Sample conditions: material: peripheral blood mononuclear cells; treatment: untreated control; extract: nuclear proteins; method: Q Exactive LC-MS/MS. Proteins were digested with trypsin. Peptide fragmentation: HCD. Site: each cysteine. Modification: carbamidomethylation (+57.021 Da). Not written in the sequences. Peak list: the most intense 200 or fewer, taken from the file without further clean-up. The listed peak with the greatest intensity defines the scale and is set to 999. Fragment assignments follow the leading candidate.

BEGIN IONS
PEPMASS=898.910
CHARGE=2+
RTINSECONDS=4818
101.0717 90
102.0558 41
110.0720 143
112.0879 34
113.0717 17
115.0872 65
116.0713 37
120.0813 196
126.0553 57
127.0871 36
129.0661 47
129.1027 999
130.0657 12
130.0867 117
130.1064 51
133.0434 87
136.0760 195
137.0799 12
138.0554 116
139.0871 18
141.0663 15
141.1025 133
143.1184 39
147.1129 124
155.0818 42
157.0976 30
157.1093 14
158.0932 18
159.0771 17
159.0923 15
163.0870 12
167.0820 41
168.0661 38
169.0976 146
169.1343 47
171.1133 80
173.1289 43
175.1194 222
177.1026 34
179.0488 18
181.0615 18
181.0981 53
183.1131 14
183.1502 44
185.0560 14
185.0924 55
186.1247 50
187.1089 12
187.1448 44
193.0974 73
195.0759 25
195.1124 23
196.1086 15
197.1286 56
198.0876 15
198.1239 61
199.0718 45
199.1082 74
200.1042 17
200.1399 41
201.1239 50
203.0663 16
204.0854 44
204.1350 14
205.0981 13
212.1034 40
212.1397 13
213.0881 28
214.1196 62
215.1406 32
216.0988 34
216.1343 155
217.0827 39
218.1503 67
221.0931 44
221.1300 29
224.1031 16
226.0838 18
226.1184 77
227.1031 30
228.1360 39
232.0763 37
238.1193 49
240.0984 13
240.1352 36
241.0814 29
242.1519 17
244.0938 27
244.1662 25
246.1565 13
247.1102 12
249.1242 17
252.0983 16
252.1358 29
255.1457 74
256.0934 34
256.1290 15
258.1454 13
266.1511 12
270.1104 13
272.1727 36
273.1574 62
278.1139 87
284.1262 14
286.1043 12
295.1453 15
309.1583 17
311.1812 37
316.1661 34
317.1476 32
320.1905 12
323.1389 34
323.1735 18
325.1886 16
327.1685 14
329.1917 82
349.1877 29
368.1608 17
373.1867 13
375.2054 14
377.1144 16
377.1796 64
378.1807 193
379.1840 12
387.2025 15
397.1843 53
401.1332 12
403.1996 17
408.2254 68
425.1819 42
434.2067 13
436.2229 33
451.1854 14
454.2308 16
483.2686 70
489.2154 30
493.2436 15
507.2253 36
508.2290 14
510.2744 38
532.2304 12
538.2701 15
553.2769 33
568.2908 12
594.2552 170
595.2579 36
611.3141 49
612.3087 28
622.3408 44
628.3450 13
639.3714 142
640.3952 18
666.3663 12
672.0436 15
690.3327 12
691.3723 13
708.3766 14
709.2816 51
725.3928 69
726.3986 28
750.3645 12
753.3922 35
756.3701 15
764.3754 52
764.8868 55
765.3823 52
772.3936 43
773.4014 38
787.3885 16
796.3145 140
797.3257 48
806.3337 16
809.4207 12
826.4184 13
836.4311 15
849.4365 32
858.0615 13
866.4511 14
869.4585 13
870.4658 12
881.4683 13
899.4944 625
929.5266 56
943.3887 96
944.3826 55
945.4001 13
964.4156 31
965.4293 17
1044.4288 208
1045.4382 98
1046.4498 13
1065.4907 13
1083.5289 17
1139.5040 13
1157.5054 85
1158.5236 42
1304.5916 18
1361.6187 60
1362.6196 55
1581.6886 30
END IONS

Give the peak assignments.
ion	m/z
y1 +K	147.11
y2 +A	218.15
y3 +C	378.18
y4 +E	507.23
y5 +S	594.26
y6 +D	709.28
y7 +S	796.31
y8 +F	943.39
y9 +T	1044.43
y10 +I	1157.51
y11 +F	1304.59
y14 +GYG	1581.69
b2 +SK	216.13
b3 +G	273.16
b4 +Y	436.22
b5 +G	493.24
b7 +FI	753.39
y1-H2O	129.10
y1-NH3	130.09
y2-H2O	200.14
y2-NH3	201.12
y4-H2O	489.22
y10-H2O	1139.50
b2-H2O	198.12
b2-NH3	199.11
b3-H2O	255.15
b3-NH3	256.13
b8-H2O	836.43
a4	408.23
GYG internal	278.11
KGY internal	349.19
YGF internal	368.16
SEC internal	377.11
GYGF internal	425.18
TFSD internal	451.19
imm. E	102.06
imm. F	120.08
imm. C(cam)	133.04
imm. Y	136.08
y1-H2O iso1	130.11
imm. Y iso1	137.08
y3 iso1	379.18
y4 iso1	508.23
y5 iso1	595.26
y9 iso1	1045.44
y9 iso2	1046.45

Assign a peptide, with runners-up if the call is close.
SKGYGFITFSDSECAK
ID confidence: firm
Alternatives: none found